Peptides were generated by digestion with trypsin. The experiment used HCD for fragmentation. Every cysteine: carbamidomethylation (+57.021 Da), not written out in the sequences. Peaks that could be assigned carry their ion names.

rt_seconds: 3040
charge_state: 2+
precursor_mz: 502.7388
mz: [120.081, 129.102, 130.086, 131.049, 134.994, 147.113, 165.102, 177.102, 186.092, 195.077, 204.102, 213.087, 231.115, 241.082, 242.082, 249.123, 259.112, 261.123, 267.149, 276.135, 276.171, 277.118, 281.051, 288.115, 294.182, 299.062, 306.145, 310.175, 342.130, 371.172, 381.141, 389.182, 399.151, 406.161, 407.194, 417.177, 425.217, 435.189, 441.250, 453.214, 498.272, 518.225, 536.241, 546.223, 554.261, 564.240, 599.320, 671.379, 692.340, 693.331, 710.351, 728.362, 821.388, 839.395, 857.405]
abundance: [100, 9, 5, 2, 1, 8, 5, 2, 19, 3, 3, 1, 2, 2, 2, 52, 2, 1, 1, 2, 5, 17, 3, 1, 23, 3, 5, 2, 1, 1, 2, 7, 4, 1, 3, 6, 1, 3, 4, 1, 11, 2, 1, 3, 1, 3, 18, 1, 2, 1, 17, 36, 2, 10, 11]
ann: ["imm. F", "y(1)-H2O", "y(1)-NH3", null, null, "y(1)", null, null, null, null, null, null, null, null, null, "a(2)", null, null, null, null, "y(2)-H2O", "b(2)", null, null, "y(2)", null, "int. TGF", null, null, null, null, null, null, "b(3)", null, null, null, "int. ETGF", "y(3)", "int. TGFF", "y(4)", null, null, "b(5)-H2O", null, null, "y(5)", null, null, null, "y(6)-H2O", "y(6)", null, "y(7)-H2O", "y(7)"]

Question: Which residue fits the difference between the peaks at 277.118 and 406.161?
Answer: They sit 129.043 apart, and that matches glutamate (E) (residue mass 129.043).

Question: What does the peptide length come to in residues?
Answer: Peptide length = 8 residues.

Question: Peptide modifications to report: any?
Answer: Yes, list deamidation on Q2.

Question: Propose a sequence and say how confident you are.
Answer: FQ(+0.98)ETGFFK
Assignment confidence: secure

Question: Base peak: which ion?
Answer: mz=120.081; ion=imm. F; description=the immonium ion of phenylalanine